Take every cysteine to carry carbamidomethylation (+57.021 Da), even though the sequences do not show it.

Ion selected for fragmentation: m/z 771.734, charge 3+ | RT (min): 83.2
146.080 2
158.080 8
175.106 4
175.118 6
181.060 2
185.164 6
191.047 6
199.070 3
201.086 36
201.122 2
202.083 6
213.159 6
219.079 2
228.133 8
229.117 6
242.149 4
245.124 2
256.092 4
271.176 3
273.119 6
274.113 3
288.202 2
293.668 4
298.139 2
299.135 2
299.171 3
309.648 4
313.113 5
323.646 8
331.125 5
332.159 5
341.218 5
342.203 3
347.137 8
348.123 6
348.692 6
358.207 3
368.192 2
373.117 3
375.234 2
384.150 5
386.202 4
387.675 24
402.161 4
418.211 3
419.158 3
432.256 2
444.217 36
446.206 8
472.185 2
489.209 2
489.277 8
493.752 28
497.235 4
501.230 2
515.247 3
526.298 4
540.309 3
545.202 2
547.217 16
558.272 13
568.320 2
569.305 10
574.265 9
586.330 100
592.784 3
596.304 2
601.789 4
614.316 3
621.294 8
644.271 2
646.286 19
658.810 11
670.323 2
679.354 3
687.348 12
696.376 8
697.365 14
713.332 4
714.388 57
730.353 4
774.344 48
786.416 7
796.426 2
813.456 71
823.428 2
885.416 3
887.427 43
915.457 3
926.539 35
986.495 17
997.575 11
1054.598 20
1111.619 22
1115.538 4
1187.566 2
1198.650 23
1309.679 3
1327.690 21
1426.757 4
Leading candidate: not identified
Measured neutral mass: 2312.180 Da

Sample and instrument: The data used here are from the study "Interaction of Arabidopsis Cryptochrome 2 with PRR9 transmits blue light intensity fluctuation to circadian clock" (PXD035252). The material is from Arabidopsis thaliana. Conditions of this sample: genotype: PRR9:PRR9-GFP transgenic; material: seedlings; treatment: blue light 40 µmol m-2 s-1; time: 5 h blue light from ZT0 (ZT5); medium: MS medium with 3% sucrose; extract: GFP-Trap immunoprecipitation of PRR9-GFP, on-bead trypsin digest. Digested with trypsin. Instrument: Orbitrap Fusion Lumos, HCD.